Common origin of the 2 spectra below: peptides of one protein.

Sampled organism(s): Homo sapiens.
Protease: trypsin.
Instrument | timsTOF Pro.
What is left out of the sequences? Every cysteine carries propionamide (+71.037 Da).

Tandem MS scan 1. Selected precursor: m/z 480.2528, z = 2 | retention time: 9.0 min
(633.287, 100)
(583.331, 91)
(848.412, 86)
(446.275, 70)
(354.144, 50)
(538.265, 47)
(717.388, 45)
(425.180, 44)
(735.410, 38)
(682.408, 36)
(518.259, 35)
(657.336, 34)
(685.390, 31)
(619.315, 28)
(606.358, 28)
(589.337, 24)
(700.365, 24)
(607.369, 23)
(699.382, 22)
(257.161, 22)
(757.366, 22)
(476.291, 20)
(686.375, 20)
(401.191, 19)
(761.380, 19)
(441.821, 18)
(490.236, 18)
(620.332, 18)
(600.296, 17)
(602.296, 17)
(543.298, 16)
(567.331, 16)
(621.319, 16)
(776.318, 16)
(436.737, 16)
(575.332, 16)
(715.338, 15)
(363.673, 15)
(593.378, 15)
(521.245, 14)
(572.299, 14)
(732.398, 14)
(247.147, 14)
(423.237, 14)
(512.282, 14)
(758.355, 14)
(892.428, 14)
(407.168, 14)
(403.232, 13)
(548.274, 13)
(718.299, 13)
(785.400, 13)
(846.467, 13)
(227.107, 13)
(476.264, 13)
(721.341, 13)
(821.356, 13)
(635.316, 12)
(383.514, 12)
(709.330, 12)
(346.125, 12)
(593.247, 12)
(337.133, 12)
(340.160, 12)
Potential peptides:
* SHEALFQK, probability 0.98
Explained peaks: 606.358 (y5); 735.410 (y6); 436.737 (y7^2); 354.144 (b3); 425.180 (b4); 538.265 (b5); 257.161 (y2-H2O); 589.337 (y5-NH3); 407.168 (b4-H2O)

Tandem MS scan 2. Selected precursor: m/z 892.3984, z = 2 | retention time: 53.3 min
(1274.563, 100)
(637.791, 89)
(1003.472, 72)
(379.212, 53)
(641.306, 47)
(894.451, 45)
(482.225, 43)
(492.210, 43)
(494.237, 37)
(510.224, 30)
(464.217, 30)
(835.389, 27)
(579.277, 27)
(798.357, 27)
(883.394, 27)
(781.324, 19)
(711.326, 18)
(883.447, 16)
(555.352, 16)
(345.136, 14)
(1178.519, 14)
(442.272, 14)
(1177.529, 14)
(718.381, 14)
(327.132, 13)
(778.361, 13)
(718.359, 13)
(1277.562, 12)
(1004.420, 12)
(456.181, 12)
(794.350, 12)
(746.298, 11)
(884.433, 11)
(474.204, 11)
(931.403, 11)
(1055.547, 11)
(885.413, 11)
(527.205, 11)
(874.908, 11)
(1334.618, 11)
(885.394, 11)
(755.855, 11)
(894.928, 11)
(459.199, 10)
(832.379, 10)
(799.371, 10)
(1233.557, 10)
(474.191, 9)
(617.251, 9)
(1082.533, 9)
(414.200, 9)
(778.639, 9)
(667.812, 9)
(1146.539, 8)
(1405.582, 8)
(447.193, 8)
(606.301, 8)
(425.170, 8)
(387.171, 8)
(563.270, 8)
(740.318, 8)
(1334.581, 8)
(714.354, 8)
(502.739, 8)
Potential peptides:
* STSSFPCPAGHFN[Deamidated]GFR, probability 0.99
Explained peaks: 379.212 (y3); 494.237 (y4); 641.306 (y5); 778.361 (y6); 835.389 (y7); 1003.472 (y9); 1177.529 (y10); 1274.563 (y11); 637.791 (y11^2); 711.326 (y12^2); 798.357 (y14^2); 510.224 (b5); 781.324 (b7); 1405.582 (b13); 345.136 (b4-H2O); 492.210 (b5-H2O); 931.403 (b9-H2O); 482.225 (a5); 883.394 (p-H2O^2)

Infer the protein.
Galectin-3-binding protein (LGALS3BP, Q08380).

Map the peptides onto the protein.
SHEALFQK (368-375), STSSFPCPAGHFNGFR (555-570).

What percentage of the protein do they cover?
The coverage comes to 24 of 585 residues, or 4%.